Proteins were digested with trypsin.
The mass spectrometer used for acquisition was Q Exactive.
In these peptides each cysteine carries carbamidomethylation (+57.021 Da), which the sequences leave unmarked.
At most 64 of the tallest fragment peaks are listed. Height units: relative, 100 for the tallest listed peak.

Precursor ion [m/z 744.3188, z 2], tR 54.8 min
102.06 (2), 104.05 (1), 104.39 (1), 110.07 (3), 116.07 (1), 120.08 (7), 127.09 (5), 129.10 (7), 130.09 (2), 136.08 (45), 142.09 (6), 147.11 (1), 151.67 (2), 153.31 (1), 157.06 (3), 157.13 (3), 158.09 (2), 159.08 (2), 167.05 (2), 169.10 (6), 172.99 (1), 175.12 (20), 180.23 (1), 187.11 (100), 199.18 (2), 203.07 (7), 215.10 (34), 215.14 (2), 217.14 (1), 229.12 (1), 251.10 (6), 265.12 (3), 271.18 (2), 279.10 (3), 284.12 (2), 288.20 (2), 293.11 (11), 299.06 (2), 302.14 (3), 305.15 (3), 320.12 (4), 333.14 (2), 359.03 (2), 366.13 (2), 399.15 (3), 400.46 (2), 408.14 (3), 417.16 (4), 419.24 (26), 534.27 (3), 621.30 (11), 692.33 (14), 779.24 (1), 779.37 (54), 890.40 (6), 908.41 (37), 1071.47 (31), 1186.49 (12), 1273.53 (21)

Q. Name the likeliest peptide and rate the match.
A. DVSDYESASDMLR
Certainty: 99%

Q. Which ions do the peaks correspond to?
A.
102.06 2 Imm-E
104.05 1 Imm-M
104.39 1 ?
110.07 3 ?
116.07 1 ?
120.08 7 ?
127.09 5 ?
129.10 7 ?
130.09 2 ?
136.08 45 Imm-Y
142.09 6 ?
147.11 1 ?
151.67 2 ?
153.31 1 ?
157.06 3 ?
157.13 3 ?
158.09 2 y1-NH3
159.08 2 int SA
167.05 2 ?
169.10 6 ?
172.99 1 ?
175.12 20 y1
180.23 1 ?
187.11 100 a2
199.18 2 ?
203.07 7 int SD
215.10 34 b2
215.14 2 ?
217.14 1 ?
229.12 1 ?
251.10 6 int DY-CO
265.12 3 int YE-CO
271.18 2 y2-NH3
279.10 3 int DY
284.12 2 b3-H2O
288.20 2 y2
293.11 11 int YE
299.06 2 ?
302.14 3 b3
305.15 3 ?
320.12 4 ?
333.14 2 ?
359.03 2 ?
366.13 2 int SDY
399.15 3 b4-H2O
400.46 2 ?
408.14 3 int DYE
417.16 4 b4
419.24 26 y3
534.27 3 y4
621.30 11 y5
692.33 14 y6
779.24 1 ?
779.37 54 y7
890.40 6 y8-H2O
908.41 37 y8
1071.47 31 y9
1186.49 12 y10
1273.53 21 y11